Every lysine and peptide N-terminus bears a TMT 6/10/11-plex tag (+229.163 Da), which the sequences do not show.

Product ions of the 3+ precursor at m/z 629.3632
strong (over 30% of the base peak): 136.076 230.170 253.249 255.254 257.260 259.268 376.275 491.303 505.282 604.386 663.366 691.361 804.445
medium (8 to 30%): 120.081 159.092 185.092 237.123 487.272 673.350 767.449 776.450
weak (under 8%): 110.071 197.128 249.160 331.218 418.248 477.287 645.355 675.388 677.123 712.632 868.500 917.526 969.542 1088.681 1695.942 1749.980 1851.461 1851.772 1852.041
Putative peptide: TSSWLITTYLDK (high, 99%)
Mods: only the fixed ones
Elemental formula: C82[13C]8H142N16[15N]2O25
Monoisotopic mass: 1885.0603 Da
Matched intensity: 67%
Protein: Plastoglobulin-1, chloroplastic (PG1, Q9ZP40)
Residues: 323-334
Species: Pisum sativum
Order taken from the database: none
Ions assigned: immonium Y = 136.08 | immonium W = 159.09 | tag ion = 230.17 | b(1) = 331.22 | y(1) = 376.28 | b(2) = 418.25 | a(3) = 477.29 | b(3)-18 = 487.27 | y(2) = 491.30 | b(3) = 505.28 | y(3) = 604.39 | a(4) = 663.37 | b(4)-18 = 673.35 | b(4) = 691.36 | y(4) = 767.45 | a(5) = 776.45 | b(5) = 804.45 | y(5) = 868.50 | b(6) = 917.53 | y(6) = 969.54

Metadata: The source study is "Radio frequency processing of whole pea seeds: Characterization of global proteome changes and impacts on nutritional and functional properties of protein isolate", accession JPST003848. The origin of the sample is Lathyrus oleraceus subsp. oleraceus. Conditions of this sample: material: seed protein isolate. The proteins had been digested by trypsin. Source instrument: Q Exactive.